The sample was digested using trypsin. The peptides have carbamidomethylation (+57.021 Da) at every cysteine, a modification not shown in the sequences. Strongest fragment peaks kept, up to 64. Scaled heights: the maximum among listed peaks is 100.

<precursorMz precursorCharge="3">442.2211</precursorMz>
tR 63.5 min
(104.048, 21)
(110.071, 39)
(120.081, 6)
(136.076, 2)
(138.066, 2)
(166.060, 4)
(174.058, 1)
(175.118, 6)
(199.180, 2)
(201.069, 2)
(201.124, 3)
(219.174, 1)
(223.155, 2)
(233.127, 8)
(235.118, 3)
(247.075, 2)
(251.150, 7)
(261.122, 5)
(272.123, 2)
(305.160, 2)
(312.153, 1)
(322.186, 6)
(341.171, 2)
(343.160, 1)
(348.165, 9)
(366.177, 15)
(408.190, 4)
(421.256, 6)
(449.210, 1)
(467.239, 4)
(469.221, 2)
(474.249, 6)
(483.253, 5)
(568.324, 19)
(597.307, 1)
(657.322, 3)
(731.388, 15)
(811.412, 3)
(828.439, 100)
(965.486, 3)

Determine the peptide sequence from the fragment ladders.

The precursor, m/z 442.2211 with charge state 3+, has neutral mass 1323.641 Da.

y ladder (C-terminus first), start = water + proton (19.018):
y1 175.118: +156.100 = R
y2 322.186: +147.068 = F
y3 421.256: +99.070 = V
y4 568.324: +147.068 = F
y5 731.388: +163.064 = Y
y6 828.439: +97.051 = P
From the final y ion to the whole peptide (MH+): 496.21 = an unread stretch

What the steps support is {496.21}PYFVFR; they leave the rest open.

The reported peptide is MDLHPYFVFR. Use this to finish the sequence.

496.21: MDLH, 496.210 by calculation
Its calculated mass is 1323.643 Da, and the precursor gives 1323.641.

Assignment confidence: 99%
Peak labels: 110.071 is imm. H; 120.081 is imm. F; 136.076 is imm. Y; 175.118 is y1; 223.155 is int(LH-28); 233.127 is int(PY-28); 235.118 is int(HP); 247.075 is b2; 251.150 is int(LH); 261.122 is int(PY); 305.160 is y2-17; 322.186 is y2; 366.177 is int(DLH); 408.190 is int(PYF); 421.256 is y3; 483.253 is y7^2+; 568.324 is y4; 597.307 is y9^2+; 731.388 is y5; 811.412 is y6-17; 828.439 is y6